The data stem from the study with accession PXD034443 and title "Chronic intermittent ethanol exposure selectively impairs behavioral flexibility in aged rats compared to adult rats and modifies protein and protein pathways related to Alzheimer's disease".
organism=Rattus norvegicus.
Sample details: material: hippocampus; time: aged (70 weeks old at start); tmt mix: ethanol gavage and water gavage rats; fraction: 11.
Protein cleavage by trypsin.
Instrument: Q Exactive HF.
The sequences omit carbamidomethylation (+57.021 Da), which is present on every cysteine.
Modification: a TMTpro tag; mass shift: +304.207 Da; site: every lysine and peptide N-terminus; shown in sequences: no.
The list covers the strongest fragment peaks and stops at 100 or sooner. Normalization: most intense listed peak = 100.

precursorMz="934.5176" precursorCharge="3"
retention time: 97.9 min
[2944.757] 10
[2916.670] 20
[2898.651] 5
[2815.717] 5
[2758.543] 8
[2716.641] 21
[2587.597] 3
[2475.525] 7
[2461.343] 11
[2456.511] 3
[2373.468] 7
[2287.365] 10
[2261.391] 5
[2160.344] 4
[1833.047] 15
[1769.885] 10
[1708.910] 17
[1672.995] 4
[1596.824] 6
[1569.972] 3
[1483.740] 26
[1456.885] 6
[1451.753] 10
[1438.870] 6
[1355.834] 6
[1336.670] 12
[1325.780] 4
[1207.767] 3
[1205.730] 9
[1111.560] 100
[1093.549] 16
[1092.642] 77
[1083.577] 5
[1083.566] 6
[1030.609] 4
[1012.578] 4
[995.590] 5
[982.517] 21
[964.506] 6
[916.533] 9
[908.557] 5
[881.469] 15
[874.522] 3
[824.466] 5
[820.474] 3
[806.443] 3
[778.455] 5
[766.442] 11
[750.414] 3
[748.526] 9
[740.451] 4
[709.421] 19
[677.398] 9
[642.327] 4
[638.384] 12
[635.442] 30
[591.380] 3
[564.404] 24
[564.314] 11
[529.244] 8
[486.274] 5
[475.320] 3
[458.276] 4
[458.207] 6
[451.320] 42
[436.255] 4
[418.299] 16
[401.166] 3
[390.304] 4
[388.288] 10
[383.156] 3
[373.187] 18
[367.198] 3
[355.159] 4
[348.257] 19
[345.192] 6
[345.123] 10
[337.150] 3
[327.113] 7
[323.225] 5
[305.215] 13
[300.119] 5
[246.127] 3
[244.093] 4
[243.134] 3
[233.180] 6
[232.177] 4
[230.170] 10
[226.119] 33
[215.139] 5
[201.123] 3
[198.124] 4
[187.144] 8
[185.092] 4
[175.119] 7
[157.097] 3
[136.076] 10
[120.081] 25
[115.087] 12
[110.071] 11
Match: LGYAGN(+0.98)TEPQFIIPSCIAIK, probability 99%
Chemical formula: C116[13C]14H207N25[15N]4O36S
Share of listed intensity explained: 61%
Source protein: Actin-related protein 3 (Actr3, Q4V7C7)
Location: 19-38
Species: Rattus norvegicus
Residues the ladder does not order: P9-Q10
Peak labels:
120.081 imm. F
136.076 imm. Y
157.097 PS-28 internal
185.092 PS internal
198.124 PQ-28 internal
226.119 PQ internal
244.093 AGN(+0.98) internal
305.215 intact tag
327.113 PSC-18 internal
337.150 EPQ-18 internal
345.123 PSC internal
355.159 EPQ internal
373.187 PQF internal
390.304 a1
418.299 b1
451.320 y1
458.207 IPSC internal
475.320 b2
486.274 PQFI internal
529.244 PSCIA internal
564.404 y2
635.442 y3
638.384 b3
642.327 PSCIAI internal
709.421 b4
748.526 y4
766.442 b5
881.469 b6
908.557 y5
964.506 b7-18
982.517 b7
995.590 y6
1083.566 a8
1092.642 y7
1093.549 b8-18
1111.560 b8
1205.730 y8
1336.670 b10
1483.740 b11
1596.824 b12